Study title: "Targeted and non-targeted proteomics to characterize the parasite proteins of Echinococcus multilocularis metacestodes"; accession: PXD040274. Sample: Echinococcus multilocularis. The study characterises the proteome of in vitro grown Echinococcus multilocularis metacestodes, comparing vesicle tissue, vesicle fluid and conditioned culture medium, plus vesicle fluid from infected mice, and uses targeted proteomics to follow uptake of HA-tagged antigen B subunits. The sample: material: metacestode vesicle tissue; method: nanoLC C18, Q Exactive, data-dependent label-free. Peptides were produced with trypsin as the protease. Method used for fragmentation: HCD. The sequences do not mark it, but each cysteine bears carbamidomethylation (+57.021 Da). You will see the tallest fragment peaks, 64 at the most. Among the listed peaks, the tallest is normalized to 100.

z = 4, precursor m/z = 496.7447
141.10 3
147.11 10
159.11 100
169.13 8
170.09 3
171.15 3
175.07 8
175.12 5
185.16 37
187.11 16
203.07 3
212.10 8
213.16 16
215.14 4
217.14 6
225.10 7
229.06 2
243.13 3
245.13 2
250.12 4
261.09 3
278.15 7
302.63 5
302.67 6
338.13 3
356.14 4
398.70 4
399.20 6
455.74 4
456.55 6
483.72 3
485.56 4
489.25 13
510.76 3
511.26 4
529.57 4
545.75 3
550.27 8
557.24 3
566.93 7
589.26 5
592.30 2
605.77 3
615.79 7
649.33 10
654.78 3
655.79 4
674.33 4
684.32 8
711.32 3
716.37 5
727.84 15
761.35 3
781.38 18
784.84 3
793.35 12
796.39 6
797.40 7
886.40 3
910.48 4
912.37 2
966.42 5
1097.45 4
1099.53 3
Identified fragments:
a2: 159.11
int VL-CO: 185.16
b2: 187.11
int VL: 213.16
y13++: 727.84
y4: 489.25
y14++: 793.35
y1: 147.11
b13++: 684.32
int PN: 212.10
y10++: 550.27
y11++: 615.79
int SH: 225.10
y2: 278.15
y15+++: 566.93
b13+++: 456.55
b11+++: 399.20
y13+++: 485.56
y6: 674.33
int MSH: 356.14
int MSH-H2O: 338.13
y10: 1099.53
y14-NH3++: 784.84
y8: 886.40
y4++: 245.13
Peptide candidates:
1. SVVLMSHMGRPDGQPNMK [near certain, 99%]
Mods: none; Theoretical neutral mass: 1982.9489 Da; Precursor mass error: +0.4 ppm; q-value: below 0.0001; Protein: Phosphoglycerate kinase (EmuJ_001043100, A0A068YDR2); Species: Echinococcus multilocularis; Observed mass: 1982.950 Da